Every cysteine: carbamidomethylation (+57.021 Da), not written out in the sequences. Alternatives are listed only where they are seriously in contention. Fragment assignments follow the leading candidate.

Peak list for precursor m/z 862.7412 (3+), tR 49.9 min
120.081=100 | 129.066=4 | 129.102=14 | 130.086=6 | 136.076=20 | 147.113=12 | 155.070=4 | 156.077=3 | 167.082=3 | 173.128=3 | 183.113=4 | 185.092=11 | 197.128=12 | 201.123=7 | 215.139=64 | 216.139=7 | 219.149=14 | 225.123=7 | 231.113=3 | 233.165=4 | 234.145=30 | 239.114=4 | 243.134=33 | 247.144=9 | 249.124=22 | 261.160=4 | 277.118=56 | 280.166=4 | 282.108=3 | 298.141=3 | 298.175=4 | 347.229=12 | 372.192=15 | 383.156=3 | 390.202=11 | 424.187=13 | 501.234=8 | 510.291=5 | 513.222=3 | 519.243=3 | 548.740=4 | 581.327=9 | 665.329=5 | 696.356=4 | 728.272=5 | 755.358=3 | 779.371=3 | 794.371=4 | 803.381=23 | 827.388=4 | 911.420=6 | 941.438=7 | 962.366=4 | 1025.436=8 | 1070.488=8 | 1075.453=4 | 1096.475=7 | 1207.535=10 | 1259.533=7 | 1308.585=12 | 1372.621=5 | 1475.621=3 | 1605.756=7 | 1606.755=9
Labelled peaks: 120.08 immonium F; 129.10 y1-18; 130.09 y1-17; 136.08 immonium Y; 147.11 y1; 167.08 PS-18 internal; 173.13 VT-28 internal; 183.11 VT-18 internal; 185.09 PS internal; 201.12 VT internal; 215.14 a2; 219.15 FV-28 internal; 225.12 b2-18; 233.17 LF-28 internal; 234.15 y2; 239.11 TH internal; 243.13 b2; 247.14 FV internal; 249.12 FE-28 internal; 261.16 LF internal; 277.12 FE internal; 280.17 PSI-18 internal; 298.18 PSI internal; 347.23 y3; 372.19 b3-18; 390.20 b3; 424.19 FEF internal; 501.23 b4-18; 510.29 y4; 519.24 b4; 581.33 y5; 665.33 PSITHE internal; 696.36 y6; 794.37 y14-18^2; 803.38 y14^2; 827.39 y7; 911.42 y16^2; 941.44 y8; 1070.49 y9; 1207.54 y10; 1308.59 y11; 1605.76 y14; 1606.76 y14+i
Best candidate: ELFEFVTDPSITHENMDAYLSK (confidence 0.99)
Modifications: none
Calculated mass: 2585.1996 Da
Mass error: +0.8 ppm
Species: Homo sapiens
Neutral mass: 2585.202 Da
Stretches of unproven order: E1-L2, F5-V6, T7-D8, P9-I11

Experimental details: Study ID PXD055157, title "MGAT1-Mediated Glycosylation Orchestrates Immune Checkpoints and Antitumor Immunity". The analysed material came from Homo sapiens. NP-40 lysis, anti-Flag M2 immunopurification, 3×Flag peptide elution, on-bead LysC/trypsin digestion, HLB desalting; Evosep LC on CSH C18 column, Q Exactive Plus DDA (top 20, HCD). Experimental condition: strain: MDA-MB-468; material: cell lysate; extract: anti-Flag immunopurification, on-bead digest. The protease used was trypsin. Data were collected with HCD fragmentation on Q Exactive Plus.